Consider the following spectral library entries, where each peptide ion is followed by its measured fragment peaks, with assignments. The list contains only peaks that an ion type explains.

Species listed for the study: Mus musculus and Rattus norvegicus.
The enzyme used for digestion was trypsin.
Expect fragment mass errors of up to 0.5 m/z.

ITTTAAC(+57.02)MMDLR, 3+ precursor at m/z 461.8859
280.08 | 11 (b6²⁺)
288.29 | 29 (y2 or a3)
333.11 | 25 (y5²⁺)
351.25 | 6 (b7-H2O²⁺)
360.21 | 17 (b7²⁺)
403.17 | 59 (y3)
413.12 | 50 (y6²⁺)
488.26 | 13 (b5)
534.21 | 100 (y4)
559.25 | 15 (b6)
585.28 | 21 (y10²⁺)
665.27 | 68 (y5)
701.35 | 6 (b7-H2O)
719.30 | 34 (b7)
825.38 | 6 (y6)
850.36 | 13 (b8)
Estimated probability: 99%

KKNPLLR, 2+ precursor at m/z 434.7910
175.13 | 4 (y1)
240.21 | 5 (b2-NH3)
257.13 | 2 (b2)
288.19 | 3 (y2)
353.32 | 6 (b3-H2O)
354.24 | 8 (b3-NH3)
370.78 | 39 (y6²⁺)
401.40 | 3 (y3)
498.36 | 71 (y4)
595.41 | 5 (y5-NH3)
612.41 | 100 (y5)
740.54 | 46 (y6)
Estimated probability: 99%

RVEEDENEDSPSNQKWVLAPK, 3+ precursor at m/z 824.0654
244.15 | 15 (y2)
315.17 | 11 (y3)
428.22 | 12 (y4)
514.24 | 17 (b4)
629.17 | 25 (b5)
634.65 | 67 (y11²⁺)
678.20 | 100 (y12²⁺)
713.43 | 30 (y6)
714.40 | 17 (y6 M+1)
758.39 | 22 (b6)
759.34 | 13 (b6 M+1)
841.50 | 13 (y7)
872.48 | 17 (b7)
873.47 | 11 (b7 M+1)
1001.56 | 17 (b8)
1083.45 | 12 (y9)
1114.29 | 28 (b19²⁺)
1116.40 | 81 (b9)
1203.53 | 45 (b10)
1204.57 | 36 (b10 M+1)
1267.82 | 11 (y11)
Estimated probability: 99%

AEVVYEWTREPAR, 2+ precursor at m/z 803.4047
300.09 | 9 (b3)
343.18 | 39 (y3)
371.30 | 5 (a4)
454.26 | 8 (y4-H2O)
458.27 | 20 (y7²⁺)
472.27 | 16 (y4)
604.31 | 7 (y9²⁺)
611.33 | 8 (y5-NH3)
691.35 | 6 (b6)
703.45 | 100 (y11²⁺)
712.44 | 26 (y6-NH3)
713.34 | 5 (y6-NH3 M+1)
915.55 | 7 (y7)
978.42 | 8 (b8)
1027.52 | 31 (y8-NH3)
1028.44 | 6 (y8-NH3 M+1)
1134.62 | 12 (b9)
1207.72 | 4 (y9)
1235.64 | 20 (a10)
1246.65 | 7 (b10-NH3)
1263.66 | 51 (b10)
1264.62 | 13 (b10 M+1)
1289.75 | 16 (y10-NH3)
1431.78 | 25 (b12)
Estimated probability: 99%

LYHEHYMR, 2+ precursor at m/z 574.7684
249.05 | 9 (a2)
277.16 | 3 (b2)
306.18 | 3 (y2)
386.18 | 2 (a3)
396.21 | 7 (b3-H2O)
414.22 | 17 (b3)
436.67 | 100 (y6²⁺)
469.21 | 18 (y3)
518.31 | 41 (y7²⁺)
543.37 | 14 (b4)
544.31 | 2 (b4 M+1)
606.23 | 56 (y4)
607.21 | 6 (y4 M+1)
680.38 | 4 (b5)
735.34 | 52 (y5)
736.32 | 4 (y5 M+1)
843.39 | 3 (b6)
872.34 | 24 (y6)
974.48 | 3 (b7)
Estimated probability: 99%